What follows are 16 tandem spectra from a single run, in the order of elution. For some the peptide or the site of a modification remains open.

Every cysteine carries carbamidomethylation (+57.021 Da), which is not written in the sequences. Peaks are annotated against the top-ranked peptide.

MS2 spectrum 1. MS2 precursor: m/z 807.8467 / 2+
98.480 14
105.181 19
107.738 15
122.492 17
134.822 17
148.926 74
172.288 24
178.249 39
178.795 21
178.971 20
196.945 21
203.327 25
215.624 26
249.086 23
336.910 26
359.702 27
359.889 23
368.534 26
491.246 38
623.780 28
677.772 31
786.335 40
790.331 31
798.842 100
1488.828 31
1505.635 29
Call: unidentified

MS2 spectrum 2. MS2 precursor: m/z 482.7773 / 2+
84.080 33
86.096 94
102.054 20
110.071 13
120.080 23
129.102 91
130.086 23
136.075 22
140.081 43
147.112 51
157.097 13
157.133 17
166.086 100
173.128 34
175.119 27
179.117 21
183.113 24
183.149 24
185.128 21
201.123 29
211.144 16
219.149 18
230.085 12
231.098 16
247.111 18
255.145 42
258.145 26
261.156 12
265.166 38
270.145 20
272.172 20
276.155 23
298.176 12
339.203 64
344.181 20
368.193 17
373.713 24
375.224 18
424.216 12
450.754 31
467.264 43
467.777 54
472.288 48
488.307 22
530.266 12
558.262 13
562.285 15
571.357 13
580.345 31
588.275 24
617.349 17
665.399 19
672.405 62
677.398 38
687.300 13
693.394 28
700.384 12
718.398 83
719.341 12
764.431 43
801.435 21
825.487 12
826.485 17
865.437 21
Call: unassigned
A peptide near this m/z would explain some peaks: VM(+15.99)TELVEK (2+, m/z 482.75): y1 at 147.112 | b2 at 247.111 | y2 at 276.155 | y3 at 375.224 | y4 at 488.307 | y5 at 617.349 | y6 at 718.398 | y7 at 865.437

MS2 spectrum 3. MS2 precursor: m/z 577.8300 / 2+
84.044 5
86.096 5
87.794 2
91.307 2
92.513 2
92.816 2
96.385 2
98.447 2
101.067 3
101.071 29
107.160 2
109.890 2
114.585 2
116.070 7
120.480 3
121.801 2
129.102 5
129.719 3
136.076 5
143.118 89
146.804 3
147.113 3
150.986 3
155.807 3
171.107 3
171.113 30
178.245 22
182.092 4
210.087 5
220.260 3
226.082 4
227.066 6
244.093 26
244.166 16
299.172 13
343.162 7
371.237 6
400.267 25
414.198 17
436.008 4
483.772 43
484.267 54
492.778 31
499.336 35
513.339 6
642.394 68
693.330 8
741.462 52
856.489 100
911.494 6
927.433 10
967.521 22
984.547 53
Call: unidentified

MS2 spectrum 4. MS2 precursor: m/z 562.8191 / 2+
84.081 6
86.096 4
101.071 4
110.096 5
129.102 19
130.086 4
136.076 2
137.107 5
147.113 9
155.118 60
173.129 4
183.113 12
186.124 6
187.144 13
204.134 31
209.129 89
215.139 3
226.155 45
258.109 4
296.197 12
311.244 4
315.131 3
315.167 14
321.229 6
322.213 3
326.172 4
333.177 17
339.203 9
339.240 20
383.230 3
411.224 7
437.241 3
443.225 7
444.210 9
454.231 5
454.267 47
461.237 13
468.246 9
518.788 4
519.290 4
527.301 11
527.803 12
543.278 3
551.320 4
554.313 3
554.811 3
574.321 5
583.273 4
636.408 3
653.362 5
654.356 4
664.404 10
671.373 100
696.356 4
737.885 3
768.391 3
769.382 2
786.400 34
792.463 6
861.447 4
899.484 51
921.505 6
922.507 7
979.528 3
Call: no peptide assigned

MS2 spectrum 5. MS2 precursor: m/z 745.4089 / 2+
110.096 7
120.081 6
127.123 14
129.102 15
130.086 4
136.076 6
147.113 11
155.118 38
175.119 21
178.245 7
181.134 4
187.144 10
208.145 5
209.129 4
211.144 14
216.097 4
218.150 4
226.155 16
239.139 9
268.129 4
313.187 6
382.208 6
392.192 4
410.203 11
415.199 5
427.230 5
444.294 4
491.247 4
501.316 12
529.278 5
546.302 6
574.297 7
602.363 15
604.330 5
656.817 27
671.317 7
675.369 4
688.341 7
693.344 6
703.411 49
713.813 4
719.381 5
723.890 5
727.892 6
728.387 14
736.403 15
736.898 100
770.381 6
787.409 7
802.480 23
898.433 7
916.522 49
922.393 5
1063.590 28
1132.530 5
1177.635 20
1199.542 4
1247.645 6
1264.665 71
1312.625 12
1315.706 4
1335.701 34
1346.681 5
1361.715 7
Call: unknown

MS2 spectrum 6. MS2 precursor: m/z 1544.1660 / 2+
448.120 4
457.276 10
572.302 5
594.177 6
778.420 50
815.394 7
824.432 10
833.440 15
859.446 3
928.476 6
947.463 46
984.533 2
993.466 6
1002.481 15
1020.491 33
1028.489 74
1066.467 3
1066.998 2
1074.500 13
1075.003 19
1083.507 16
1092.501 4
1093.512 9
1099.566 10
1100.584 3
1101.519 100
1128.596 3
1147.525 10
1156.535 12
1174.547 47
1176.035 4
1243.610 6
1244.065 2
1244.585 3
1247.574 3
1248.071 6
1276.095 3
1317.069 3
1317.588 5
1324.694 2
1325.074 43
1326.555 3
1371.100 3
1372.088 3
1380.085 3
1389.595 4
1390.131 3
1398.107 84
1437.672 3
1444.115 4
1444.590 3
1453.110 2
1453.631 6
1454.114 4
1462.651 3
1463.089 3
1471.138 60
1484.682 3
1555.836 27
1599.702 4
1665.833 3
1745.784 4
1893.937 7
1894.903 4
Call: no confident match

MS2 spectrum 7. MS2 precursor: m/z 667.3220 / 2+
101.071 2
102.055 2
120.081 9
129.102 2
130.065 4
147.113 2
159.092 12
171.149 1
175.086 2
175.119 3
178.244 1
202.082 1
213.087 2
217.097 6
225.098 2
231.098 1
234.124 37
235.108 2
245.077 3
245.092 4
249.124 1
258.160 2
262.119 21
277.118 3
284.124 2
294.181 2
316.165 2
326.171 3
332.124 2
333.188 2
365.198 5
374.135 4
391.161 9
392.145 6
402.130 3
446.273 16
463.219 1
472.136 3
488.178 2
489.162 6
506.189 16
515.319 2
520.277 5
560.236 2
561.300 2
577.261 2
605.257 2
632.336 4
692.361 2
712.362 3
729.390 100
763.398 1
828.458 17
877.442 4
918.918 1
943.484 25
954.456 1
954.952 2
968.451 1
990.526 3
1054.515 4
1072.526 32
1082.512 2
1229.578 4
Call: no reliable match

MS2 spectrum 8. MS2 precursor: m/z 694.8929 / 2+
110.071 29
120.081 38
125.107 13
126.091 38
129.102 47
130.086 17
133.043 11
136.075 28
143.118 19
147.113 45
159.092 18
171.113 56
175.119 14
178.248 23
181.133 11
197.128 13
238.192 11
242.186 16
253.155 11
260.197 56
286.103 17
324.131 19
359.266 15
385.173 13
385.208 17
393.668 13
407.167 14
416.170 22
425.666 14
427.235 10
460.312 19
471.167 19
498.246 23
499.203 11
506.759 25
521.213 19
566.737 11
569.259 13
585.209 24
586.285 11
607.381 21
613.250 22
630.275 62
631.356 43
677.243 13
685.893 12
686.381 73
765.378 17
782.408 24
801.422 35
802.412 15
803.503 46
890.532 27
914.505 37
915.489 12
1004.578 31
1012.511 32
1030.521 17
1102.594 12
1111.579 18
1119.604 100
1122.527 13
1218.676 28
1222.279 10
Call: none found

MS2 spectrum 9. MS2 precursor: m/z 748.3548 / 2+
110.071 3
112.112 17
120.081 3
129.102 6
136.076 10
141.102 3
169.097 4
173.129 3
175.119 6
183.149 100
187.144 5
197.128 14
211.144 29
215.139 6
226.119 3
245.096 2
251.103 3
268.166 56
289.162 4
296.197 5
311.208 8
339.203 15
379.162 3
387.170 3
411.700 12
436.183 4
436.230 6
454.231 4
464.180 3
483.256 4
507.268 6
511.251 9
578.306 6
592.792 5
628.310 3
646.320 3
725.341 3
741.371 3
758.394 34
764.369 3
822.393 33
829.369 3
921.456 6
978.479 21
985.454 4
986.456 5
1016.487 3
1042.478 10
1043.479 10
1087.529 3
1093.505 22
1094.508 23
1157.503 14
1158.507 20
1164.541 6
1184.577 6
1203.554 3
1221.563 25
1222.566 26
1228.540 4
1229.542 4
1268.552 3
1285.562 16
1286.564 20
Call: no confident match

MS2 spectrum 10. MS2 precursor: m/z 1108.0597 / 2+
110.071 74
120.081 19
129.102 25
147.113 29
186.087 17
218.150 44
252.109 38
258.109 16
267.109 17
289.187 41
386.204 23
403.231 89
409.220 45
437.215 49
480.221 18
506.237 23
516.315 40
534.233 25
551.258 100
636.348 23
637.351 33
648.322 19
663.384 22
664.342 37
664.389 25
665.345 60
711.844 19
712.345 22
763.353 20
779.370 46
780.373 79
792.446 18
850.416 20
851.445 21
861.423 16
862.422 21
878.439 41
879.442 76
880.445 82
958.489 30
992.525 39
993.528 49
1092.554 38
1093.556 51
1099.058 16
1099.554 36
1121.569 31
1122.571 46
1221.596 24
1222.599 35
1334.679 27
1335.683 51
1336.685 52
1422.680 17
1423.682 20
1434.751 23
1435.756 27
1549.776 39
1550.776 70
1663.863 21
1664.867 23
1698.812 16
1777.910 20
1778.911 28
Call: none found

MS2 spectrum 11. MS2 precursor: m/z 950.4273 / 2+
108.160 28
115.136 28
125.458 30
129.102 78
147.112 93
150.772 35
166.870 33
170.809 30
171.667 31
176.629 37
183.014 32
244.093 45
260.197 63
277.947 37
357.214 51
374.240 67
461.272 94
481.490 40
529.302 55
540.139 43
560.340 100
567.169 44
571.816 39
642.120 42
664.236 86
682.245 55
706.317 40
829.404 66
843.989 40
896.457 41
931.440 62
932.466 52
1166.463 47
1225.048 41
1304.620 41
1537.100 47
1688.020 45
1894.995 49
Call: not identified

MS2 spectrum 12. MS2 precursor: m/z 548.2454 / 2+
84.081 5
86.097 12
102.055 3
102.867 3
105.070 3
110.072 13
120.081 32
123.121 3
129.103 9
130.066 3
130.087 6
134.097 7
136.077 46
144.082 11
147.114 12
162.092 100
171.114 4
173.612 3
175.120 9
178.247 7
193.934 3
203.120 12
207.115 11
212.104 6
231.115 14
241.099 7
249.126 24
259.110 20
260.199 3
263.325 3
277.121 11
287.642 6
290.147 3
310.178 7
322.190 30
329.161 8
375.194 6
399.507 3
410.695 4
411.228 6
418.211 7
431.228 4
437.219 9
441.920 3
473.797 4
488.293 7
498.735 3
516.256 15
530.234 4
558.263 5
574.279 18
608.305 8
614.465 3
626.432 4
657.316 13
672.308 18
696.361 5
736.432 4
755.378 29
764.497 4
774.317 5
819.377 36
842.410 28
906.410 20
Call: no reliable match

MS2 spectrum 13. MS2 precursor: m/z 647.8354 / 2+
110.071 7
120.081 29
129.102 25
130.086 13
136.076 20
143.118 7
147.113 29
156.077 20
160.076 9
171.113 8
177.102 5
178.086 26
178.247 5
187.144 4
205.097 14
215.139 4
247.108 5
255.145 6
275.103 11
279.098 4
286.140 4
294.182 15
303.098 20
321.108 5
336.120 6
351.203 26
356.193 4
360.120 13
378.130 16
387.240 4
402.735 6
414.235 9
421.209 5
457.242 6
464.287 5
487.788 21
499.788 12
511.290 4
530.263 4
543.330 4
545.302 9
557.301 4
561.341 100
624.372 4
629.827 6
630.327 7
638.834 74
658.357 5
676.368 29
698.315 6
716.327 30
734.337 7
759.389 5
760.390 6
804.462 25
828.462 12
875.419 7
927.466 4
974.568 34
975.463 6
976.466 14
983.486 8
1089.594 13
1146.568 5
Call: no confident match

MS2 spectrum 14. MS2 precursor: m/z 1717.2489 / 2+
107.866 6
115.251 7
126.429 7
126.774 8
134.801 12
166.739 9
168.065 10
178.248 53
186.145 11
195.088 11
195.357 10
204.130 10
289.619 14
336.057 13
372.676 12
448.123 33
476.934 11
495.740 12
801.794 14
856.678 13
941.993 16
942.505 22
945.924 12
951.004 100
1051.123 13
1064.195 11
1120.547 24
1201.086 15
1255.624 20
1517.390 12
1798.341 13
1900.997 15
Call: no peptide assigned

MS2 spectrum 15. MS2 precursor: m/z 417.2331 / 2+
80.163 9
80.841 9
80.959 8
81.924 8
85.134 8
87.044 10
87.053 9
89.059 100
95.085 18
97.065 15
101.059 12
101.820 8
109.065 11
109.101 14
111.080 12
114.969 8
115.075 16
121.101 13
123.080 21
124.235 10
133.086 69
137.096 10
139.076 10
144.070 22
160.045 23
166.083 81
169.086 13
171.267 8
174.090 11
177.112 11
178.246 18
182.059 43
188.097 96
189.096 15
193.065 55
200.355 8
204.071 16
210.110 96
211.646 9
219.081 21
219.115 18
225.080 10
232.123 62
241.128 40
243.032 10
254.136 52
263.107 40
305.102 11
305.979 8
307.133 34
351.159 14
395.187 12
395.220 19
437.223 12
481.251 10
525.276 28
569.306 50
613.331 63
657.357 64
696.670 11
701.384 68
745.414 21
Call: unknown

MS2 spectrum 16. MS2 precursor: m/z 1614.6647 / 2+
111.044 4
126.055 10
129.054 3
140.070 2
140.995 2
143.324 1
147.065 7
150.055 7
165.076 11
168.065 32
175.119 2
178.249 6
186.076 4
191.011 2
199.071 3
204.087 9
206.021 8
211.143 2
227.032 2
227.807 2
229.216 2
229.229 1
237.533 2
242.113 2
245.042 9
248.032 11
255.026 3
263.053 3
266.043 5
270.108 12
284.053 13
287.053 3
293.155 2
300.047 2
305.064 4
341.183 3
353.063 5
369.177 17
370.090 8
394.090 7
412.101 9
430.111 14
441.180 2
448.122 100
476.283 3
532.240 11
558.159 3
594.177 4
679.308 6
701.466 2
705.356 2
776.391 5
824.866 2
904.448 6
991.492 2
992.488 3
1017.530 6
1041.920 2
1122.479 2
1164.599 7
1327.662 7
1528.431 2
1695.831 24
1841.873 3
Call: unidentified

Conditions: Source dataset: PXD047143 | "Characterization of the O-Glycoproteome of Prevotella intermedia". Taxon: Prevotella intermedia ATCC 25611 = DSM 20706. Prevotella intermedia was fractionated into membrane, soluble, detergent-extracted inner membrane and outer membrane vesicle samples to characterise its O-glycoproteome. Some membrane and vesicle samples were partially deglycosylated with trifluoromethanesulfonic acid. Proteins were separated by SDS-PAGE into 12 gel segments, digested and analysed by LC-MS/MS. The sample: strain: ATCC 25611. Digested with trypsin. Data were collected on Orbitrap Fusion Lumos.